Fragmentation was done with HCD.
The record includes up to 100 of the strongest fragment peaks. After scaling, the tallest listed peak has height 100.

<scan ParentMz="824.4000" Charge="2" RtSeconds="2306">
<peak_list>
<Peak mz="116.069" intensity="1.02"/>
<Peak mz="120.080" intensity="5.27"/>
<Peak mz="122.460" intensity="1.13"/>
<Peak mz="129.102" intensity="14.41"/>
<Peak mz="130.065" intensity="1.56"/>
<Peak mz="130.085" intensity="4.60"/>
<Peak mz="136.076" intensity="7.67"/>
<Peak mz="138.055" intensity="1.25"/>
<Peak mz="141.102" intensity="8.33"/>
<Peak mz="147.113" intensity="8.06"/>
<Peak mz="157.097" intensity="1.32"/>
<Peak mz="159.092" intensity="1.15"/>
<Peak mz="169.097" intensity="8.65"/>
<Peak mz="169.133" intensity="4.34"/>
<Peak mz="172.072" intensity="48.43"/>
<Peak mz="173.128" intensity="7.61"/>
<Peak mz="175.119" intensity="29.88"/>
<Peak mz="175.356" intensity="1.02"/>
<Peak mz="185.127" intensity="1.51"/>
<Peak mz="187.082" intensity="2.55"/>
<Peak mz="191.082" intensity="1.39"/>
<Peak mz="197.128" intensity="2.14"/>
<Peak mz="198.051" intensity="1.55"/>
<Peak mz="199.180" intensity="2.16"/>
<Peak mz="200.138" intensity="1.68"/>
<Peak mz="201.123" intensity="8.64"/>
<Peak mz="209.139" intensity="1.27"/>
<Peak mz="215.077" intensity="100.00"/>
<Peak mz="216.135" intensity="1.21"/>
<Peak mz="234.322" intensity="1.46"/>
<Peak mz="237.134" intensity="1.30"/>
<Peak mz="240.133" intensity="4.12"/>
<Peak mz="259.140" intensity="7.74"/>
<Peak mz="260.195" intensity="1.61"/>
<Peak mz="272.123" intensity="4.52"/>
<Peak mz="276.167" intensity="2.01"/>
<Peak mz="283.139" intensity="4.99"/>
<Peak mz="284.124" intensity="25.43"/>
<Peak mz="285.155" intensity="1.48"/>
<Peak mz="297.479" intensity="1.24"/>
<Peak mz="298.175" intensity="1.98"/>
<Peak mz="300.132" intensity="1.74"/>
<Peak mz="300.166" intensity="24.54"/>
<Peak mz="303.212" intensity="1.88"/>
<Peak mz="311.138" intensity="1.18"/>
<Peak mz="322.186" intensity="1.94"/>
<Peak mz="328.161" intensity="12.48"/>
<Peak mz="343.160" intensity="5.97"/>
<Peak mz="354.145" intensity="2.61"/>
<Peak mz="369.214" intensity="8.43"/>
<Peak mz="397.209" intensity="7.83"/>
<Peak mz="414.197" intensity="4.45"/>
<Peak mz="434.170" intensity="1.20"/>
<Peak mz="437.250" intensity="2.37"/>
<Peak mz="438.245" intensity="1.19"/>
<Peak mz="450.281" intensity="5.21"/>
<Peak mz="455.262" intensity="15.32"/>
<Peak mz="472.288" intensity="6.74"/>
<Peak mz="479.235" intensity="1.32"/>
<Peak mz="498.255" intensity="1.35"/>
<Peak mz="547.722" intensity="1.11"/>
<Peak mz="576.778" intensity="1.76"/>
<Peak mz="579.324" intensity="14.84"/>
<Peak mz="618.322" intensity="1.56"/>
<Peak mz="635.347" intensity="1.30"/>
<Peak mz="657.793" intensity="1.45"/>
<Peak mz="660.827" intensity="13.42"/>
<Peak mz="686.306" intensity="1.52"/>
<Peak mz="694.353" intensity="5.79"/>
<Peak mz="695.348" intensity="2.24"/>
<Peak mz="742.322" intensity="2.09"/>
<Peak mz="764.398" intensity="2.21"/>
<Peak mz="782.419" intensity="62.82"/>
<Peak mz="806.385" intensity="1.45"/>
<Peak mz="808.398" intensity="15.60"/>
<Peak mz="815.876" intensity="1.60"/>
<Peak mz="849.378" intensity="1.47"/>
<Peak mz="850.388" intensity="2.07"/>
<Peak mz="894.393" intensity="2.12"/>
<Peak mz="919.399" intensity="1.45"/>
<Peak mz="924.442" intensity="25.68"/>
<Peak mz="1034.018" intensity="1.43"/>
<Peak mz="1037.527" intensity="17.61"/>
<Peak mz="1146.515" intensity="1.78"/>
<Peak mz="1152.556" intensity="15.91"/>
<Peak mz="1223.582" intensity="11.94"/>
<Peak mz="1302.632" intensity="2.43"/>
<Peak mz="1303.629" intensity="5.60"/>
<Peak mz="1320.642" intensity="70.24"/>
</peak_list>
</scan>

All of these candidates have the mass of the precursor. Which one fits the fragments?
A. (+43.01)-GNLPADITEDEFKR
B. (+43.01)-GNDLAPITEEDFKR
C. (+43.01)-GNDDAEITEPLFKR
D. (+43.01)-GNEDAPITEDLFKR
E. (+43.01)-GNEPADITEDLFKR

Candidate A: (+43.01)-GNLPADITEDEFKR. Matches among the b and y ions: 14 for A, 7 for B, 4 for C, 4 for D and 4 for E.

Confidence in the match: 99%
Ions assigned:
175.12 → y(1) +R
303.21 → y(2) +K
450.28 → y(3) +F
579.32 → y(4) +E
694.35 → y(5) +D
924.44 → y(7) +TE
1037.53 → y(8) +I
1152.56 → y(9) +D
576.78 → y(9) 2+
1223.58 → y(10) +A
1320.64 → y(11) +P
660.83 → y(11) 2+
215.08 → b(2) +(+43.01)-GN
328.16 → b(3) +L
1302.63 → y(11)-H2O
1303.63 → y(11)-NH3
198.05 → b(2)-NH3
311.14 → b(3)-NH3
187.08 → a(2)
300.17 → a(3)
141.10 → int(PA-CO)
169.10 → int(PA)
284.12 → int(PAD)
397.21 → int(LPAD)
498.26 → int(PADIT)
120.08 → F immonium